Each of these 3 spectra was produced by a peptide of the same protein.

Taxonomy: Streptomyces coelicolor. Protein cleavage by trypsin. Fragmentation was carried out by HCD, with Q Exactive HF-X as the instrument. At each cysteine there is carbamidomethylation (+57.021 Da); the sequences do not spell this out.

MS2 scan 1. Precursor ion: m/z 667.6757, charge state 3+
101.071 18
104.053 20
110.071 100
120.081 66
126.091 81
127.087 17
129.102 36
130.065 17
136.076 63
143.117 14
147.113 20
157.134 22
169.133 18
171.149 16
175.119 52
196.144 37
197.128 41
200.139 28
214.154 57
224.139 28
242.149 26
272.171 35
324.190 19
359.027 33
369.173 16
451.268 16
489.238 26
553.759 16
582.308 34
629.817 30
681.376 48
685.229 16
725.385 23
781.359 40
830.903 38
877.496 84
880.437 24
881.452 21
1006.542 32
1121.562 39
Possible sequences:
1. QLVVSSEHDEPVVMYLR - very strong, 99%
What each peak is: 175.12 -> y_1, 451.27 -> y_3, 582.31 -> y_4, 681.38 -> y_5, 877.50 -> y_7, 1006.54 -> y_8, 1121.56 -> y_9, 629.82 -> y_10(2+), 781.36 -> y_13(2+), 830.90 -> y_14(2+), 242.15 -> b_2, 224.14 -> b_2-H2O, 324.19 -> b_3-NH3, 725.39 -> b_7-H2O, 489.24 -> b_9-H2O(2+), 553.76 -> b_10-H2O(2+), 101.07 -> a_1, 214.15 -> a_2, 169.13 -> int(PV-CO), 197.13 -> int(PV), 104.05 -> immonium M, 110.07 -> immonium H, 136.08 -> immonium Y

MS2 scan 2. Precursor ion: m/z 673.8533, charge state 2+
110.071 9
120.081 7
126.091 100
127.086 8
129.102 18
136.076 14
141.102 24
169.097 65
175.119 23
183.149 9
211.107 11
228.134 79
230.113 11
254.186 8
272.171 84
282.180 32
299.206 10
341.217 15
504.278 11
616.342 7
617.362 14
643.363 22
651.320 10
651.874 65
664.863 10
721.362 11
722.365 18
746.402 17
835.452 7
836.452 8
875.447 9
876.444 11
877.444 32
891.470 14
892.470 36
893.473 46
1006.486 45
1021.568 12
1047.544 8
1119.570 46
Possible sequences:
1. GK(ac)LEMELTVER - very strong, 99%
What each peak is: 175.12 -> y_1, 504.28 -> y_4, 617.36 -> y_5, 746.40 -> y_6, 877.44 -> y_7, 1006.49 -> y_8, 1119.57 -> y_9, 228.13 -> b_2, 341.22 -> b_3, 211.11 -> b_2-NH3, 126.09 -> immonium K(ac)-NH3

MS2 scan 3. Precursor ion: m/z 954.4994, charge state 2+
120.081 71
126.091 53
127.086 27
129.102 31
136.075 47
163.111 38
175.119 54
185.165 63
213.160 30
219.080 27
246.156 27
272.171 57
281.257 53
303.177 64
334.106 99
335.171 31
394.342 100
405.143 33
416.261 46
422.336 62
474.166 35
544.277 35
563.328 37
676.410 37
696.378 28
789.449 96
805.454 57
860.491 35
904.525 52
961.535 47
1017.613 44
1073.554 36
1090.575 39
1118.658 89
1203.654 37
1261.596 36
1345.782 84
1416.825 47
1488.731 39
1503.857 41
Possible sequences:
1. DAM(ox)ASAGK(ac)TLVELFGLAR - very strong, 99%
What each peak is: 175.12 -> y_1, 246.16 -> y_2, 416.26 -> y_4, 563.33 -> y_5, 676.41 -> y_6, 805.45 -> y_7, 904.53 -> y_8, 1017.61 -> y_9, 1118.66 -> y_10, 1345.78 -> y_12, 1416.83 -> y_13, 1503.86 -> y_14, 334.11 -> b_3, 405.14 -> b_4, 474.17 -> b_5-H2O, 185.17 -> int(LV-CO), 213.16 -> int(LV), 219.08 -> int(AM(ox)), 120.08 -> immonium F, 126.09 -> immonium K(ac)-NH3

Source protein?
DNA-directed RNA polymerase subunit alpha (rpoA, P60312).

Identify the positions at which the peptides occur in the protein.
QLVVSSEHDEPVVMYLR (82-98), GKLEMELTVER (132-142), DAMASAGKTLVELFGLAR (206-223).

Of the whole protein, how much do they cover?
covered=46; length=340 residues; coverage=14%